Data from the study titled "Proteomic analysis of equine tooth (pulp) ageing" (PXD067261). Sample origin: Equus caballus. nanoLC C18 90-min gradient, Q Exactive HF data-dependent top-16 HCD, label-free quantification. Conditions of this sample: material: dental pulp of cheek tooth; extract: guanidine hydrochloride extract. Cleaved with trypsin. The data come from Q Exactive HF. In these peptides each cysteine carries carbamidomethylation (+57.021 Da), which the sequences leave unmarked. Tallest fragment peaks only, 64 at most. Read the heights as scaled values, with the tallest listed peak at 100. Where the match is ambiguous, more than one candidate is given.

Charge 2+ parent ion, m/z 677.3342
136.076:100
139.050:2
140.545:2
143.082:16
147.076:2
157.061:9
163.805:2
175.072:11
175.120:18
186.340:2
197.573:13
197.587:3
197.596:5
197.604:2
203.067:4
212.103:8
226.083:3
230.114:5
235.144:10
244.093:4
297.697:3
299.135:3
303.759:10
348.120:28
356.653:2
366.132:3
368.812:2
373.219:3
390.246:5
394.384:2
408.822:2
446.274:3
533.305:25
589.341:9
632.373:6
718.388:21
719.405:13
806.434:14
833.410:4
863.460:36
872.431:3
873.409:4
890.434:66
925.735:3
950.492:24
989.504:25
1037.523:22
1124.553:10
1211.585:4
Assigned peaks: 863.46 y9+, 533.31 y5+, 950.49 y10+, 1037.52 y11+, 175.12 y1+, 143.08 b2+, 806.43 y8+, 719.41 y7+, 1124.55 y12+, 212.10 b3-H2O+, 632.37 y6+, 230.11 b3+, 1211.59 y13+, 299.14 b4-H2O+, 446.27 y4+
Best candidate: AASSSSGSSVSTAVR
Match confidence: 0.99
Mass error: +0.5 ppm | Share of listed intensity explained: 36% | Bond coverage: 11 of 14 | Neutral mass: 1352.654 Da | Order not fixed by the main ion series: T12-V14